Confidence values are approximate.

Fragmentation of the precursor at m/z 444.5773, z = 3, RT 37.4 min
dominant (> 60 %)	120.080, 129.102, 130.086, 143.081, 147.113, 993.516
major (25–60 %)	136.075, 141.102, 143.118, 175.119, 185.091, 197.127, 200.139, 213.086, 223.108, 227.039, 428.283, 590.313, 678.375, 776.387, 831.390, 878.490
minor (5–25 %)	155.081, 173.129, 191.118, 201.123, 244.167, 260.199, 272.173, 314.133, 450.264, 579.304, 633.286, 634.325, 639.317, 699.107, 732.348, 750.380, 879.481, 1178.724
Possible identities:
  AAVPDTVVEPALK and a sodium ion in place of a proton (+21.982 Da), position not fixed by the fragments (90%)
Species: Homo sapiens; Measured neutral mass: 1330.710 Da
Identified fragments:
y1-H2O 129.102
y1-NH3 130.086
b2 143.081
y1 147.113
y2 260.199
PDT internal 314.133
y4 428.283
y5 579.304
y6 678.375
y8 878.490
y9 993.516

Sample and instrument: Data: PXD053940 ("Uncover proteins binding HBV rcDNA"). Origin (species): Homo sapiens. Conditions of this sample: strain: HepG2-NTCP-K7; material: cell extract; time: 5 min; extract: streptavidin bead pull-down, urea elution. Digestion was done with trypsin. Fragment spectra were generated by HCD and measured on Orbitrap Exploris 480.